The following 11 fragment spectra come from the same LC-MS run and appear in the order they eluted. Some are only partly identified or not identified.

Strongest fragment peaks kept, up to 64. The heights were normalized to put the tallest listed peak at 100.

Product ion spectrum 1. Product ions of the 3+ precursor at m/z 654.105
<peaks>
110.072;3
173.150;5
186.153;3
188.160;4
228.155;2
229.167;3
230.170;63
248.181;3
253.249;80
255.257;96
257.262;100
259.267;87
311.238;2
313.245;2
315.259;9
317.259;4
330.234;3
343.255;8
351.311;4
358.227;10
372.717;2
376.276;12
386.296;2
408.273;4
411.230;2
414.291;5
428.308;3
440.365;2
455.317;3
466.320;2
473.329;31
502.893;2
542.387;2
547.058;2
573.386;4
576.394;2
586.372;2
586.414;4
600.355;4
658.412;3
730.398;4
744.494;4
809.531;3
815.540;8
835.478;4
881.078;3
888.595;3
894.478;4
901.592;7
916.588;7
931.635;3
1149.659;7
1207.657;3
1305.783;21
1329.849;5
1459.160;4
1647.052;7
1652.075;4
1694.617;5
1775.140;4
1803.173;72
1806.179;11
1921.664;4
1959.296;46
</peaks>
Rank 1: (tmt)-IK(tmt)DTITK(tmt)PK(tmt)
Match confidence: good, 90%
Protein match: Low-temperature-induced 65 kDa protein (KIW84_012911, A0A9D5BIT4) | Neutral mass: 1959.293 Da
Marked peaks: 376.276 is y1 | 473.329 is y2 | 931.635 is y4 | 466.320 is y4++ | 573.386 is y6++ | 809.531 is y8++ | 343.255 is b1 | 815.540 is b3 | 408.273 is b3++ | 916.588 is b4 | 744.494 is b7++ | 455.317 is y2-H2O | 315.259 is a1 | 888.595 is a4 | 230.170 is cleaved tag

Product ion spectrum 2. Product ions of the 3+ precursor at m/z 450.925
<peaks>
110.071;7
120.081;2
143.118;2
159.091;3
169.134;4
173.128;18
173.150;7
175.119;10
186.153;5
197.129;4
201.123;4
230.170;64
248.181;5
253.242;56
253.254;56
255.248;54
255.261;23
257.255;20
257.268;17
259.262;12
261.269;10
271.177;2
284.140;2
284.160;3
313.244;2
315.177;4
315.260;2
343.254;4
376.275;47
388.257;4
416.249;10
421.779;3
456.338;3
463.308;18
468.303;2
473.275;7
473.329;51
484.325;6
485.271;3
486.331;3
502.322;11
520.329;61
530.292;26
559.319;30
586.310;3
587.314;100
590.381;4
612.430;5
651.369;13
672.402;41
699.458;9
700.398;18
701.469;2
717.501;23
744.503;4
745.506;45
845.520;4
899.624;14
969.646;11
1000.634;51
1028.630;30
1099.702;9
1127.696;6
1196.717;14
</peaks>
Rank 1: (tmt)-WGGGIMGSK(tmt)
Match confidence: firm, 99%
Neutral mass: 1349.753 Da
Marked peaks: 376.275 is y1 | 463.308 is y2 | 520.329 is y3 | 651.369 is y4 | 416.249 is b1 | 473.275 is b2 | 530.292 is b3 | 587.314 is b4 | 700.398 is b5 | 502.322 is y3-H2O | 388.257 is a1 | 559.319 is a4 | 672.402 is a5 | 159.091 is immonium W | 230.170 is cleaved tag

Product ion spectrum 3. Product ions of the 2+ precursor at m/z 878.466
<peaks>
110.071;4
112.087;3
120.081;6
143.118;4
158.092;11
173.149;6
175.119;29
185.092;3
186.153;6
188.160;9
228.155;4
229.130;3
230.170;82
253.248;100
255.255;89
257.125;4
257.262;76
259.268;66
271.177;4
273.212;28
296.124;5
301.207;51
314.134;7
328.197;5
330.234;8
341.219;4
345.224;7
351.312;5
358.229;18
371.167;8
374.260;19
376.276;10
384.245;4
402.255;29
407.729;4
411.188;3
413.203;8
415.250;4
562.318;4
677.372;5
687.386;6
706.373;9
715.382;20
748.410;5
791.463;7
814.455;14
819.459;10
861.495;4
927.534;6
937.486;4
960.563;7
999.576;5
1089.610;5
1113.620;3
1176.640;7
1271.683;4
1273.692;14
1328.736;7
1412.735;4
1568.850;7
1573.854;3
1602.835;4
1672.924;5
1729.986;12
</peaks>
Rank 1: [+229.1629]-QGFSGLPIC[+45.9877]MAK[+229.1629]
Match confidence: good, 90%
Protein match: formate--tetrahydrofolate ligase (KIW84_066450, A0A9D4WI23) | Neutral mass: 1754.917 Da
Marked peaks: 376.276 is y1 | 937.486 is y6 | 358.229 is b1 | 415.250 is b2 | 562.318 is b3 | 706.373 is b5 | 819.459 is b6 | 330.234 is a1 | 791.463 is a6 | 120.081 is immonium F | 230.170 is cleaved tag

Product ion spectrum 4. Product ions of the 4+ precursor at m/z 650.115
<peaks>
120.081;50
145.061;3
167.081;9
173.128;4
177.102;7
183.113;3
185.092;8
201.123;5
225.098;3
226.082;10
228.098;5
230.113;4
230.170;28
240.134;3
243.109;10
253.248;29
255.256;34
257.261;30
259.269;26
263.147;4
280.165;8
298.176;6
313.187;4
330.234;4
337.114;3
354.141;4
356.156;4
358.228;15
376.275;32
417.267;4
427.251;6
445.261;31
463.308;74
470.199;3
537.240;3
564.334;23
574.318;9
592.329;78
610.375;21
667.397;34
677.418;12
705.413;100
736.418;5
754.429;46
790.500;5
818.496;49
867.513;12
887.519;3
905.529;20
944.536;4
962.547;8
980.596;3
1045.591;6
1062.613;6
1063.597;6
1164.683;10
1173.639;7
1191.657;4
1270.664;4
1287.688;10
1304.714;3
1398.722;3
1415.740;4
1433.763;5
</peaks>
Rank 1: not identified
Neutral mass: 2596.431 Da

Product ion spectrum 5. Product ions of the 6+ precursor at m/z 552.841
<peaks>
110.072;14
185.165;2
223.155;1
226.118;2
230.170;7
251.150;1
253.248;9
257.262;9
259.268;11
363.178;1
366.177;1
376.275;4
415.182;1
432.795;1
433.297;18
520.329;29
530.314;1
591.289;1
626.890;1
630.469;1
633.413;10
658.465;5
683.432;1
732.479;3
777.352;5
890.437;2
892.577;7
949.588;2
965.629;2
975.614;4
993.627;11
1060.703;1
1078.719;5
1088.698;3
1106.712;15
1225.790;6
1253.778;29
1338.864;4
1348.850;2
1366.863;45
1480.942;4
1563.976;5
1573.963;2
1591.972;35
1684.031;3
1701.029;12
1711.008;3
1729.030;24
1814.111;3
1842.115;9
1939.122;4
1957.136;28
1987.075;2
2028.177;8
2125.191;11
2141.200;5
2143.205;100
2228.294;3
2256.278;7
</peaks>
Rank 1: none found
Neutral mass: 3311.002 Da

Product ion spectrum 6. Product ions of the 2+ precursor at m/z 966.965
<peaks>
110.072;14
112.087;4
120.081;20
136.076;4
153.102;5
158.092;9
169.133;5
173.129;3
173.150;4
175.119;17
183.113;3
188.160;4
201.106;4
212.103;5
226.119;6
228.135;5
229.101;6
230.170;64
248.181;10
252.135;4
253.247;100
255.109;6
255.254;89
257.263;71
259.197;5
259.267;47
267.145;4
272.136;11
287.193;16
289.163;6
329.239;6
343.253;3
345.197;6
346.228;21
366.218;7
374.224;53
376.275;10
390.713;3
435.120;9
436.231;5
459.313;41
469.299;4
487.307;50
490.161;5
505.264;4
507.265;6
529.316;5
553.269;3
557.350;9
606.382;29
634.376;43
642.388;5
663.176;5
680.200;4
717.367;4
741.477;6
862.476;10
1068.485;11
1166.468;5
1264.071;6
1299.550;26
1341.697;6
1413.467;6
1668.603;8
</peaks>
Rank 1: [+229.1629]-GSLFPMC[+45.9877]GMNLAFNR
Match confidence: good, 90%
Protein match: Probable UDP-arabinopyranose mutase 1 (UPTG, O04300) | Neutral mass: 1931.915 Da
Marked peaks: 175.119 is y1 | 289.163 is y2 | 436.231 is y3 | 507.265 is y4 | 1299.550 is y11 | 287.193 is b1 | 374.224 is b2 | 487.307 is b3 | 634.376 is b4 | 862.476 is b6 | 1068.485 is b8 | 158.092 is y1-NH3 | 272.136 is y2-NH3 | 717.367 is y6-NH3 | 469.299 is b3-H2O | 259.197 is a1 | 346.228 is a2 | 459.313 is a3 | 606.382 is a4 | 435.120 is int. PMC[+45.9877]G | 680.200 is int. PMC[+45.9877]GMN | 112.087 is immonium R-NH3 | 120.081 is immonium F | 230.170 is cleaved tag

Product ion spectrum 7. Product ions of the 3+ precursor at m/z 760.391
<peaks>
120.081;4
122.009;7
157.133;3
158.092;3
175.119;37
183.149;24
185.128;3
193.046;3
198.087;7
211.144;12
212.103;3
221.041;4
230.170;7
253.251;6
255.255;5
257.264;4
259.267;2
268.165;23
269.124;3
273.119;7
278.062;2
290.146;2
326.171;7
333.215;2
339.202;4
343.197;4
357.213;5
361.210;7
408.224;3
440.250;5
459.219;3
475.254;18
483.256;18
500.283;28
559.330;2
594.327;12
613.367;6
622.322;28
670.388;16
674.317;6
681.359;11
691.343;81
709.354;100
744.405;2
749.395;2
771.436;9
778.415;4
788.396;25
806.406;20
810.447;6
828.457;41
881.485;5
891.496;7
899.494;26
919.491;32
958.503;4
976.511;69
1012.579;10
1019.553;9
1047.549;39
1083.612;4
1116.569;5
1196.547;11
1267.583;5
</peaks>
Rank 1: [+229.1629]-MNFSPLGAC[+45.9877]ALAGTGLPIDR
Match confidence: good, 90%
Protein match: argininosuccinate lyase (KIW84_051596, A0A9D5AG87) | Neutral mass: 2278.151 Da
Marked peaks: 175.119 is y1 | 290.146 is y2 | 500.283 is y4 | 613.367 is y5 | 670.388 is y6 | 771.436 is y7 | 828.457 is y8 | 899.494 is y9 | 1012.579 is y10 | 1083.612 is y11 | 361.210 is b1 | 475.254 is b2 | 622.322 is b3 | 709.354 is b4 | 806.406 is b5 | 919.491 is b6 | 976.511 is b7 | 1047.549 is b8 | 1196.547 is b9 | 1267.583 is b10 | 158.092 is y1-NH3 | 273.119 is y2-NH3 | 483.256 is y4-NH3 | 810.447 is y8-H2O | 881.485 is y9-H2O | 691.343 is b4-H2O | 788.396 is b5-H2O | 958.503 is b7-H2O | 333.215 is a1 | 594.327 is a3 | 681.359 is a4 | 778.415 is a5 | 891.496 is a6 | 1019.553 is a8 | 157.133 is int. AL-CO | 183.149 is int. PL-CO | 185.128 is int. AL | 193.046 is int. AC[+45.9877]-CO | 211.144 is int. PL | 221.041 is int. AC[+45.9877] | 268.165 is int. PLG | 278.062 is int. GAC[+45.9877] | 326.171 is int. PID | 339.202 is int. PLGA | 343.197 is int. LAGT | 120.081 is immonium F | 230.170 is cleaved tag

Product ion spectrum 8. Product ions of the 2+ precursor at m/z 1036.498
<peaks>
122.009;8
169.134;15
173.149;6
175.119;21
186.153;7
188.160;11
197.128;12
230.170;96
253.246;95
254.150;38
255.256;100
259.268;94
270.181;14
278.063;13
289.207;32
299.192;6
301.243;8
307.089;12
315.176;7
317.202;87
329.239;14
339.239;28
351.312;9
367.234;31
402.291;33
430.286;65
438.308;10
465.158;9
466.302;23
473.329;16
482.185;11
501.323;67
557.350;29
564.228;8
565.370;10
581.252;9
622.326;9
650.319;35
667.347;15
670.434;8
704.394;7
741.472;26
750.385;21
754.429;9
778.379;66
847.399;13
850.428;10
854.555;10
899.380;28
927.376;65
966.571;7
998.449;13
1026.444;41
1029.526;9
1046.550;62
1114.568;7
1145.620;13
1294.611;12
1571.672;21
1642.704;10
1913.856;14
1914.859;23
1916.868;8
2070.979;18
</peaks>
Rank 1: [+229.1629]-SLAC[+45.9877]QC[+45.9877]VPVGLVVGTC[+45.9877]R
Match confidence: good, 90%
Protein match: Albumin-1 A (KIW84_011865, A0A9D5BG38) | Neutral mass: 2070.981 Da
Marked peaks: 175.119 is y1 | 482.185 is y4 | 581.252 is y5 | 850.428 is y8 | 1046.550 is y10 | 1145.620 is y11 | 1294.611 is y12 | 1571.672 is y14 | 1642.704 is y15 | 317.202 is b1 | 430.286 is b2 | 501.323 is b3 | 650.319 is b4 | 778.379 is b5 | 927.376 is b6 | 1026.444 is b7 | 307.089 is y2-NH3 | 465.158 is y4-NH3 | 564.228 is y5-NH3 | 1029.526 is y10-NH3 | 289.207 is a1 | 402.291 is a2 | 473.329 is a3 | 622.326 is a4 | 750.385 is a5 | 899.380 is a6 | 998.449 is a7 | 169.134 is int. VP-CO | 197.128 is int. VP | 254.150 is int. PVG | 270.181 is int. VGL | 278.063 is int. C[+45.9877]Q | 367.234 is int. PVGL | 466.302 is int. PVGLV | 565.370 is int. PVGLVV | 230.170 is cleaved tag

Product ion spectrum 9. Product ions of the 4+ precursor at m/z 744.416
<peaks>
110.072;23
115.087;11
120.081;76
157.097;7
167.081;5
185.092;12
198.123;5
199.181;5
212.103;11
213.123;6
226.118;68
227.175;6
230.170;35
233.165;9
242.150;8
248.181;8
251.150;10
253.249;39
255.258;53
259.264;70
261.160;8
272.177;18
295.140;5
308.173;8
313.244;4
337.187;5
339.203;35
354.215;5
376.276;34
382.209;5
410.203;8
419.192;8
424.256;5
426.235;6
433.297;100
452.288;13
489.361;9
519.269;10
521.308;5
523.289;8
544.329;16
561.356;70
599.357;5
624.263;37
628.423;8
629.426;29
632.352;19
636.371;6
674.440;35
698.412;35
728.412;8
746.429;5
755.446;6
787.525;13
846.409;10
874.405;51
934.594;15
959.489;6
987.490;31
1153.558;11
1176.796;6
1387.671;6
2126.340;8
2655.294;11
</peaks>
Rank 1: no peptide assigned
Neutral mass: 2973.635 Da

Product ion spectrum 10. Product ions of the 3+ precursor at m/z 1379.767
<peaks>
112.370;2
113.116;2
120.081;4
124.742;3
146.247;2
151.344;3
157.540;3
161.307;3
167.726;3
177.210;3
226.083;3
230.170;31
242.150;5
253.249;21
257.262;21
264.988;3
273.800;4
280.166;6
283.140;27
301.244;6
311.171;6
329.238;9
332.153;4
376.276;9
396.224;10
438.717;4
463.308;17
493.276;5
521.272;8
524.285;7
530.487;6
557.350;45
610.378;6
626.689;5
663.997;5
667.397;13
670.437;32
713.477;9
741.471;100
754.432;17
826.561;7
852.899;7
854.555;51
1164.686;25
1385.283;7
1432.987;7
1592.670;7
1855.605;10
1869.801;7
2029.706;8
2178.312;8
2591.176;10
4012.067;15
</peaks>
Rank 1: (tmt)-VLDLAIPVNRPGQIQSFLLPGNQNQQSILSGFSK(tmt)
Match confidence: good, 90%
Protein match: Cupin type-1 domain-containing protein (KIW84_050649, A0A9D4WKG1) | Neutral mass: 4136.279 Da
Marked peaks: 376.276 is y1 | 463.308 is y2 | 610.378 is y3 | 667.397 is y4 | 754.432 is y5 | 329.238 is b1 | 557.350 is b3 | 670.437 is b4 | 741.471 is b5 | 854.555 is b6 | 301.244 is a1 | 713.477 is a5 | 826.561 is a6 | 242.150 is int. QI | 283.140 is int. PGQ | 311.171 is int. PVN | 396.224 is int. PGQI | 524.285 is int. PGQIQ | 120.081 is immonium F | 230.170 is cleaved tag

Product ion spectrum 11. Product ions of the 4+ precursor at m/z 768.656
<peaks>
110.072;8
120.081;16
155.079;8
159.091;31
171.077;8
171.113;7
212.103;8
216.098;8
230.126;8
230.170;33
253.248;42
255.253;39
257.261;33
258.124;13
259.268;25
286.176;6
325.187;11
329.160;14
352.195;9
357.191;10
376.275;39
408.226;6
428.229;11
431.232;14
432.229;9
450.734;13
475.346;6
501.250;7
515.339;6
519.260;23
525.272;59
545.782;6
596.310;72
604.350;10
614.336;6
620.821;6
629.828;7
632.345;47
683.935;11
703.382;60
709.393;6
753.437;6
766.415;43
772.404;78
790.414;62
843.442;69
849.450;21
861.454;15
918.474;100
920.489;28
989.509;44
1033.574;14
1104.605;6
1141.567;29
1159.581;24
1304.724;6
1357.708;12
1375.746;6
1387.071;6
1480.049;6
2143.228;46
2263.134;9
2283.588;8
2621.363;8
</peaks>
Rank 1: [+229.1629]-SDSLASAGATSVVAWAVTALAM[+15.9949]GLAC[+45.9877]K[+229.1629]
Match confidence: good, 90%
Protein match: Uncharacterized protein (KIW84_064889, A0A9D4WDY2) | Neutral mass: 3070.595 Da
Marked peaks: 376.275 is y1 | 525.272 is y2 | 596.310 is y3 | 709.393 is y4 | 766.415 is y5 | 432.229 is b2 | 519.260 is b3 | 632.345 is b4 | 703.382 is b5 | 790.414 is b6 | 861.454 is b7 | 918.474 is b8 | 989.509 is b9 | 849.450 is y6-CH4SO | 920.489 is y7-CH4SO | 1033.574 is y8-CH4SO | 1104.605 is y9-CH4SO | 1304.724 is y11-CH4SO | 501.250 is b3-H2O | 614.336 is b4-H2O | 772.404 is b6-H2O | 843.442 is b7-H2O | 1159.581 is b11-H2O | 1357.708 is b13-H2O | 604.350 is a4 | 171.113 is int. VA | 216.098 is int. SAG | 230.126 is int. AW-CO | 258.124 is int. AW | 286.176 is int. SVV | 329.160 is int. AWA | 357.191 is int. VAW | 428.229 is int. VAWA | 159.091 is immonium W | 230.170 is cleaved tag

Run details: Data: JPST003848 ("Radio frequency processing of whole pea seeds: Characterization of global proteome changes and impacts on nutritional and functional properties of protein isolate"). This sample is of Lathyrus oleraceus subsp. oleraceus origin. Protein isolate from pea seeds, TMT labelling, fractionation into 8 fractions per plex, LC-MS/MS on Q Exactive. Conditions of this sample: material: seed protein isolate. Digestion of the proteins employed trypsin. The data come from Q Exactive.